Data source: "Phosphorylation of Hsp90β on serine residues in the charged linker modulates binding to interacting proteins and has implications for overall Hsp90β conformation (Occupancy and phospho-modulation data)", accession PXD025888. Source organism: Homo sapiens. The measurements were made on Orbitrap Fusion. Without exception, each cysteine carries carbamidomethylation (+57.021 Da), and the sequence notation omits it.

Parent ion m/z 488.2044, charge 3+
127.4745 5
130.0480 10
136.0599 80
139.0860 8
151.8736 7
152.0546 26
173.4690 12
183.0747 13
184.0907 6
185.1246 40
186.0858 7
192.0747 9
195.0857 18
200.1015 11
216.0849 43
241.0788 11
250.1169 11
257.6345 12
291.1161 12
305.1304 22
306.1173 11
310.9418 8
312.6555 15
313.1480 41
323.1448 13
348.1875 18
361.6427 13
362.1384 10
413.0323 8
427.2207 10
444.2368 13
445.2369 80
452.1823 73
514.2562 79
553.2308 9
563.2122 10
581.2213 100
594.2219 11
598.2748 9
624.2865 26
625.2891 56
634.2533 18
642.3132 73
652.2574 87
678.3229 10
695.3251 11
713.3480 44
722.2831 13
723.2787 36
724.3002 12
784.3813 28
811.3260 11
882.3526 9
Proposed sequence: HGQEEAAQS(ph)PYR(+10), probability 0.99
Calculated monoisotopic mass: 1461.5913 Da; Error: +0.0 ppm; Intensity explained: 63%; Backbone bonds with an ion: 8 of 11; Protein match: F-box only protein 6 (FBXO6, Q9NRD1); Position in protein: 276-287; Taxon: Homo sapiens; Precursor neutral mass: 1461.591 Da; Order taken from the database: H1-G2, A7-S9
Annotated peaks:
m/z 185.1246: y1
m/z 348.1875: y2
m/z 445.2369: y3
m/z 811.3260: y6
m/z 882.3526: y7
m/z 195.0857: b2
m/z 323.1448: b3
m/z 452.1823: b4
m/z 581.2213: b5
m/z 291.1161: b5^2
m/z 652.2574: b6
m/z 427.2207: y3-H2O
m/z 514.2562: y4-H3PO4
m/z 594.2219: y4-H2O
m/z 257.6345: y4-H3PO4^2
m/z 642.3132: y5-H3PO4
m/z 722.2831: y5-H2O
m/z 361.6427: y5-H2O^2
m/z 362.1384: y5-NH3^2
m/z 713.3480: y6-H3PO4
m/z 784.3813: y7-H3PO4
m/z 305.1304: b3-H2O
m/z 306.1173: b3-NH3
m/z 563.2122: b5-H2O
m/z 634.2533: b6-H2O
m/z 553.2308: a5
m/z 186.0858: internal GQ
m/z 200.1015: internal AQ